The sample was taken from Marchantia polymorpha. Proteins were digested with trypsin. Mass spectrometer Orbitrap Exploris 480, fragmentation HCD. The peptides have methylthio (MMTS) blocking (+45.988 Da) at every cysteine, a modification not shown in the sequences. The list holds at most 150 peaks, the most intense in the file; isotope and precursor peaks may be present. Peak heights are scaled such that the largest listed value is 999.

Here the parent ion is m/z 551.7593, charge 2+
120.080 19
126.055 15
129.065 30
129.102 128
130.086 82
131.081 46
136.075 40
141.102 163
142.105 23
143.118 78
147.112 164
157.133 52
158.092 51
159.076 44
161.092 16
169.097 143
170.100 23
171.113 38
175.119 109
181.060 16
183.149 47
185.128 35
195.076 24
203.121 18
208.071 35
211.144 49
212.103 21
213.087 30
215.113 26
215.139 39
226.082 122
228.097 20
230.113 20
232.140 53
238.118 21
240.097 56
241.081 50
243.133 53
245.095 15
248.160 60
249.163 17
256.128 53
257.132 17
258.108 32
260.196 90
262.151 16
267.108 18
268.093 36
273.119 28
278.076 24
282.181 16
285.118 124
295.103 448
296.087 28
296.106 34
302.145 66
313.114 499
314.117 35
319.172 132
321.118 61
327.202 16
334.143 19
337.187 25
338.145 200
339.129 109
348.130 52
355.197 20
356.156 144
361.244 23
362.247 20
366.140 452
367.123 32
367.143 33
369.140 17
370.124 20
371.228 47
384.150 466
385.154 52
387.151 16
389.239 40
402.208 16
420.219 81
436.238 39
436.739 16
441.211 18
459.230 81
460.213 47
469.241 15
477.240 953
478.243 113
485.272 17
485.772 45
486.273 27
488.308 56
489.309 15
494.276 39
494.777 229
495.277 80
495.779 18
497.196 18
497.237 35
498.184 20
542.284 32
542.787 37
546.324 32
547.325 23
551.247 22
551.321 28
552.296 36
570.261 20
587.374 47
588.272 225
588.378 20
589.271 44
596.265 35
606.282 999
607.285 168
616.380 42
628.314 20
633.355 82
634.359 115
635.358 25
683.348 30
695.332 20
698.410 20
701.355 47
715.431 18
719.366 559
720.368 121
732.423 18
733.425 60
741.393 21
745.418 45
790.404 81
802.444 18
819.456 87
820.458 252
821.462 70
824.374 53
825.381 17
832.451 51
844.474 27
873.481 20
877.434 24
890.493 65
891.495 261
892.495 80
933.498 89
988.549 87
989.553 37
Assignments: 131.08 (internal SA-CO); 157.13 (internal AL-CO); 158.09 (y1-NH3); 159.08 (internal SA); 175.12 (y1); 185.13 (internal AL); 208.07 (b2-H2O); 215.11 (y2-NH3); 215.14 (internal LE-CO); 226.08 (b2); 232.14 (y2); 243.13 (internal LE); 273.12 (internal NSA); 285.12 (a3); 295.10 (b3-H2O); 296.09 (b3-NH3); 296.11 (b3-H2O isotope); 302.15 (y3-NH3); 313.11 (b3); 314.12 (b3 isotope); 319.17 (y3); 356.16 (a4); 366.14 (b4-H2O); 367.12 (b4-NH3); 367.14 (b4-H2O isotope); 384.15 (b4); 385.15 (b4 isotope); 402.21 (y4-H2O); 420.22 (y4); 459.23 (y5-H2O); 460.21 (y5-NH3); 469.24 (a5); 477.24 (y5); 478.24 (y5 isotope); 497.24 (b5); 588.27 (y6-H2O); 589.27 (y6-H2O isotope); 606.28 (y6); 607.29 (y6 isotope); 701.36 (y7-H2O); 719.37 (y7); 720.37 (y7 isotope); 790.40 (y8); 877.43 (y9)
Shortlist:
1. [Gln->pyro-Glu]-QNSALEGTSGR (confidence 0.99)
Formula: C43H71N15O19; Calculated mass: 1101.5051 Da; Precursor error: -0.9 ppm; Share of listed intensity explained: 57%; Bonds covered: 9 of 10; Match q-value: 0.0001
Probable second peptide in the scan: IPASVSGQITK, 2+, precursor 550.82. Ions: 147.11 (y1); 211.14 (b2); 248.16 (y2); 282.18 (b3); 361.24 (y3); 546.32 (y5); 633.36 (y6); 732.42 (y7); 819.46 (y8); 890.49 (y9)